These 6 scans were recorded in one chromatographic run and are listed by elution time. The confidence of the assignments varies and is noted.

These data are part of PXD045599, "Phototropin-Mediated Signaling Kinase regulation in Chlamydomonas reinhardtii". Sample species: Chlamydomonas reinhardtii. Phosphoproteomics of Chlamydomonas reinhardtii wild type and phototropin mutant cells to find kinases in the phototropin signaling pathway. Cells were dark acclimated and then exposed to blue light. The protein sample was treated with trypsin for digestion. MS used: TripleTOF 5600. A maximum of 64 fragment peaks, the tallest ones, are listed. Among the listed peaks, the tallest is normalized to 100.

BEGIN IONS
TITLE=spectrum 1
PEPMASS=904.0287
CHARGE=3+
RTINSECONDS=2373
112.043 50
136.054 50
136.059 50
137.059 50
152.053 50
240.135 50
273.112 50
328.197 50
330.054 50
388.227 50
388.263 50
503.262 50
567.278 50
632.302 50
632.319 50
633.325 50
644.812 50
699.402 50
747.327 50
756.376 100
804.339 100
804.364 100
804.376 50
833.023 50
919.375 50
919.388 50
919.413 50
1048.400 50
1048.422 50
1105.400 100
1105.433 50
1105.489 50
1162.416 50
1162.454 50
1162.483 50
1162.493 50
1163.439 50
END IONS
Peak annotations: 804.34 [y7], 240.14 [b3-NH3], 328.20 [b4], 388.23 [y3], 503.26 [y4], 632.30 [y5], 747.33 [y6], 919.38 [y8], 1048.42 [y9], 1105.43 [y10], 1162.45 [y11]
Proposed peptides:
1) KGAANGT(+79.97)VGNTS(+79.97)DGSAGGEDGDEDNVR [doubtful, 20%]
2) KGAANGT(+79.97)VGNTSDGS(+79.97)AGGEDGDEDNVR [doubtful, 15%]
3) KGAANGTVGNTS(+79.97)DGS(+79.97)AGGEDGDEDNVR [doubtful, 15%]
4) KGAANGT(+79.97)VGNT(+79.97)SDGSAGGEDGDEDNVR [doubtful, 15%]
5) none of these [doubtful, 35%]
Too few site-determining ions to place the modification firmly.
Observed mass: 2709.064 Da

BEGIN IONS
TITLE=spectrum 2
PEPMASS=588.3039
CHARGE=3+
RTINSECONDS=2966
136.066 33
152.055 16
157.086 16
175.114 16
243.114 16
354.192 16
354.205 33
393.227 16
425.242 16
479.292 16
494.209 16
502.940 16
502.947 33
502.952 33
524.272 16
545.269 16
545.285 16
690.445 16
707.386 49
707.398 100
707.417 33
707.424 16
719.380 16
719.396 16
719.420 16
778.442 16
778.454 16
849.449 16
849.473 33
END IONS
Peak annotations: 707.40 [y6], 354.21 [y6²⁺], 849.47 [y8], 393.23 [internal-AAHL], 425.24 [y8²⁺], 719.40 [y14²⁺], 778.44 [y7]
Proposed peptides:
1) ASS(+79.97)PVAAHLAAPAVQHR [leaning, 70%]
2) AS(+79.97)SPVAAHLAAPAVQHR [doubtful, 15%]
Too few site-determining ions to place the modification firmly.
Source protein: SNF2 super family (CHLRE_12g537671v5, A0A2K3D5A0); Taxon: Chlamydomonas reinhardtii; Observed mass: 1761.890 Da

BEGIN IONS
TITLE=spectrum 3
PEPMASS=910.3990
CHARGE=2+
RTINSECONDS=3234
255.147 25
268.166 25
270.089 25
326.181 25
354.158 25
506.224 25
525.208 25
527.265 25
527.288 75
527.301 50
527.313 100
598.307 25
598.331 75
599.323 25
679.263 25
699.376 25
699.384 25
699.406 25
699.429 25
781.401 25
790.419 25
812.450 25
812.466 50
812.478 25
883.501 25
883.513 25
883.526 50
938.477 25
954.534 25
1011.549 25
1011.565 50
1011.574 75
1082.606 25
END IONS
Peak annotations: 527.29 [y5], 598.33 [y6], 812.47 [y8], 1011.57 [y11], 255.15 [y2-NH3], 326.18 [y3-NH3], 699.38 [y7], 883.50 [y9], 954.53 [y10], 1082.61 [y12]
Proposed peptides:
1) TSS(+79.97)S(+79.97)GGTAGAALTAPSAPR [doubtful, 15%]
2) TS(+79.97)SS(+79.97)GGTAGAALTAPSAPR [doubtful, 10%]
3) TSSS(+79.97)GGT(+79.97)AGAALTAPSAPR [doubtful, 10%]
4) TSS(+79.97)SGGT(+79.97)AGAALTAPSAPR [doubtful, 10%]
5) none of these [tentative, 55%]
Too few site-determining ions to place the modification firmly.
Observed mass: 1818.783 Da

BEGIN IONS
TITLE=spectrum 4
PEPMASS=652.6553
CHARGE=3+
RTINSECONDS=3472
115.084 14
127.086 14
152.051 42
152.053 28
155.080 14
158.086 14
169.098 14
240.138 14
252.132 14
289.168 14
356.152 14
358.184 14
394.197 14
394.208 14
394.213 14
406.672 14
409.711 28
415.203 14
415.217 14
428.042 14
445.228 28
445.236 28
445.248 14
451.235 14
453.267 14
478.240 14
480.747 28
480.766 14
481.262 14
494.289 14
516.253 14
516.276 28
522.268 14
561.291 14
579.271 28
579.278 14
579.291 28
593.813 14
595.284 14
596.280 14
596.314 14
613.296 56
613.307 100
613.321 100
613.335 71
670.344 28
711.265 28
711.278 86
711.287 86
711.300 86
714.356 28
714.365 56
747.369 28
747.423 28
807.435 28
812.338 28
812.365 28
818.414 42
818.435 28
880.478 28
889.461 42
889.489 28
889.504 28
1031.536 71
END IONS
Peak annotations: 613.31 [y7-H3PO4], 711.28 [y7], 1031.54 [b14], 818.41 [b11], 889.46 [b12], 579.29 [b8], 714.36 [y8-H3PO4], 747.37 [b10], 812.34 [y8], 127.09 [a2], 155.08 [b2], 240.14 [internal-PAA], 252.13 [b3], 289.17 [y3], 356.15 [y7²⁺], 358.18 [y4-H3PO4], 394.21 [b5], 394.21 [internal-PPAAG], 406.67 [y8²⁺], 415.20 [y5-H3PO4], 451.24 [b6], 516.25 [y6-H3PO4], 561.29 [b8-H2O], 596.28 [y13-H2O²⁺]
Proposed peptides:
1) GPPAAGGAPAAAAALTPTGS(+79.97)GGR [fairly confident, 95%]
Modifications: phosphorylation on S20; Formula: C79H131N26O30P; Source protein: RRM domain-containing protein (CHLRE_02g084750v5, A0A2K3E0V2); Taxon: Chlamydomonas reinhardtii; Observed mass: 1954.944 Da; Order taken from the database: G1-P2, G7-A8, P9-A10, P17-S20, G21-R23

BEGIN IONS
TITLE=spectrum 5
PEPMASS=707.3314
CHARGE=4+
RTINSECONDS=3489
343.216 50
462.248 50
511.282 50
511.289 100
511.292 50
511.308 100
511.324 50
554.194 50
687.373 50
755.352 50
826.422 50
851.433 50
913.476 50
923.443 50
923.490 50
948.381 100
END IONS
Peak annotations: 948.38 [b8], 343.22 [y3], 511.29 [y5], 554.19 [b4], 826.42 [y8], 923.44 [y9]
Proposed peptides:
1) KT(+79.97)DEPAPEIAESEEPEAPAEDPAAPR [tentative, 55%]
2) none of these [tentative, 45%]
Observed mass: 2825.296 Da

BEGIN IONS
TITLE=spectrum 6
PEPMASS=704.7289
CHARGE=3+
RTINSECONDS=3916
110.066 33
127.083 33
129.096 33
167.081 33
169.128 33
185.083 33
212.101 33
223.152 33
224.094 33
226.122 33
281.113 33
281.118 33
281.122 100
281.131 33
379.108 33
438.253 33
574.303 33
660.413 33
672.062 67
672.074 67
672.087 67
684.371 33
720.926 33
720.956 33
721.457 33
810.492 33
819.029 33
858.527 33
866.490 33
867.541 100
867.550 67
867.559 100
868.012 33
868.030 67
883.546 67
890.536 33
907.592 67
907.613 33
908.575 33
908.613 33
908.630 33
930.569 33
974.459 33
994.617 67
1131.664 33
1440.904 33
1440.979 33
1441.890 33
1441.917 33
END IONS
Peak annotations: 281.12 [b4-H3PO4], 867.54 [y16²⁺], 672.06 [precursor-H3PO4³⁺], 907.59 [y8], 994.62 [y9], 212.10 [b3], 379.11 [b4], 574.30 [b7-H3PO4], 720.93 [y13²⁺], 810.49 [y15-NH3²⁺], 858.53 [y16-H2O²⁺], 890.54 [y8-NH3], 930.57 [y18-H3PO4²⁺], 1131.66 [y10], 1440.90 [y13], 1441.92 [y13 13C]
Proposed peptides:
1) GPGS(+79.97)PPVPVLHSPPRPLTVK [fairly confident, 90%]
Modifications: phosphorylation on S4; Formula: C94H155N26O27P; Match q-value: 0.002; Source protein: SKI-interacting protein SKIP SNW domain-containing protein (CHLRE_01g051100v5, A0A2K3E831); Taxon: Chlamydomonas reinhardtii; Observed mass: 2111.165 Da; Order taken from the database: G1-G3, P5-V7, P8-L10, P13-K20